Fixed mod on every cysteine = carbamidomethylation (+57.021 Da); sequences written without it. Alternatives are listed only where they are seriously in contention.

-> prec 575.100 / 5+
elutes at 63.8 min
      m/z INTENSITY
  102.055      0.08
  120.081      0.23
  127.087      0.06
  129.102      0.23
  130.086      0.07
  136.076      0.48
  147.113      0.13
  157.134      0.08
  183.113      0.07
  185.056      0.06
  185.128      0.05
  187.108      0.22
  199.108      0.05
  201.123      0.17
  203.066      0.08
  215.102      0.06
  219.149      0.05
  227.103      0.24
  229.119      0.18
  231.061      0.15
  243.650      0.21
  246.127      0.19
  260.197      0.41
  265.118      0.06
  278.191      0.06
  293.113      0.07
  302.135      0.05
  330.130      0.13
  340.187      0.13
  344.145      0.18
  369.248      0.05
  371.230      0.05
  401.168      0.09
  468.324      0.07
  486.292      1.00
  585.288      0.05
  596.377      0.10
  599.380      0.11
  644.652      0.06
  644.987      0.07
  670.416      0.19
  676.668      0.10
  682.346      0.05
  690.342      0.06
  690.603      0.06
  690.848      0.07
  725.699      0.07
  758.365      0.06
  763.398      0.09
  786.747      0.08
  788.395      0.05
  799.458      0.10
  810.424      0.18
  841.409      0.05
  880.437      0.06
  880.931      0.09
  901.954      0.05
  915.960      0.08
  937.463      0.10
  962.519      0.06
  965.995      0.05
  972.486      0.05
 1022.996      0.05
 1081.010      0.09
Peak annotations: 147.113 = y1 +K, 260.197 = y2 +L, 486.292 = y4 +PE, 243.650 = y4++, 599.380 = y5 +L, 670.416 = y6 +A, 799.458 = y7 +E, 962.519 = y8 +Y, 901.954 = y15++, 965.995 = y16++ +K, 786.747 = y20+++, 810.424 = y21+++ +A, 229.119 = b2 +ID, 344.145 = b3 +D, 585.288 = b6 +VAA, 758.365 = b20+++, 129.102 = y1-H2O, 130.086 = y1-NH3, 371.230 = y3-H2O, 201.123 = a2, 157.134 = AL-CO internal, 185.128 = AL internal, 187.108 = DV-CO internal, 199.108 = PE-CO internal, 203.066 = DD-CO internal, 215.102 = DV internal, 227.103 = PE internal, 231.061 = DD internal, 265.118 = YE-CO internal, 293.113 = YE internal, 330.130 = DDV internal, 340.187 = LPE internal, 401.168 = DDVA internal, 102.055 = immonium E, 136.076 = immonium Y
Top candidate: IDDVAALDKKGYEAKEYYEALPELK (prob. 0.99)
Bonds covered: 14 of 24; Organism: Homo sapiens; Measured neutral mass: 2870.464 Da

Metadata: Derived from Homo sapiens. Sample details: extract: whole proteome; method: triplex SILAC (light/medium/heavy), basic reversed-phase fractionation, Q Exactive; silac mix: light DMSO, medium lenalidomide 1 uM, heavy lenalidomide 10 uM; fraction: 03. Proteins were cut into peptides with trypsin. Ion dissociation was performed by HCD.